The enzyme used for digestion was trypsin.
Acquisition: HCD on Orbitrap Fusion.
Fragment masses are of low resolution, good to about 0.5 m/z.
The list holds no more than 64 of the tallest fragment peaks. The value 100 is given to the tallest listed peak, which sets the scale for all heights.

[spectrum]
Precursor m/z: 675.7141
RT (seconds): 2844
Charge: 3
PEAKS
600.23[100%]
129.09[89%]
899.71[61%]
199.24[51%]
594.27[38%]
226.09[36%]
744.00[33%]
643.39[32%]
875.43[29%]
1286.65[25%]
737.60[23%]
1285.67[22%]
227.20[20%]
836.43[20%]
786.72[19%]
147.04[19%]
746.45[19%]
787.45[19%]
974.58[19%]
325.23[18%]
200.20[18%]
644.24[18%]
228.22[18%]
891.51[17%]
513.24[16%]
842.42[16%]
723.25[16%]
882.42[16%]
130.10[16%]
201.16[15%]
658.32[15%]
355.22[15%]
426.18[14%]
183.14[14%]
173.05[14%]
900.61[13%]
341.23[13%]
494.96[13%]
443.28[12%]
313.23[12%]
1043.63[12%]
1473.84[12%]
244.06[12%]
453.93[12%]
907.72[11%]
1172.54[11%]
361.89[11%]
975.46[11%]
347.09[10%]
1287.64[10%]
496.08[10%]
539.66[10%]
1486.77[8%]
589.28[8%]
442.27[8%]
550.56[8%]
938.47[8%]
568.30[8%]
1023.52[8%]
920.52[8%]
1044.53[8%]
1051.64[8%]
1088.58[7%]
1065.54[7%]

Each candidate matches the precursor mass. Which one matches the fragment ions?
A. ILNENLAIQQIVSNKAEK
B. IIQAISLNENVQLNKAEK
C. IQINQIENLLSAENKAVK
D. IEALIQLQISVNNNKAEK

The answer is B. Matched ions (b and y): 7 for A, 16 for B, 5 for C and 5 for D.

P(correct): 99%
Matched peaks: 129.09 is y1-18; 147.04 is y1; 199.24 is a2; 347.09 is y3; 355.22 is b3; 426.18 is b4; 513.24 is y9-18^2+; 589.28 is y5; 600.23 is y16^3+; 643.39 is y11^2+; 744.00 is y13^2+; 836.43 is b8-17 or y15^2+; 875.43 is b16^2+; 899.71 is y16^2+; 1043.63 is y9; 1044.53 is y9 isotope; 1172.54 is y10; 1286.65 is y11; 1287.64 is y11 isotope; 1486.77 is y13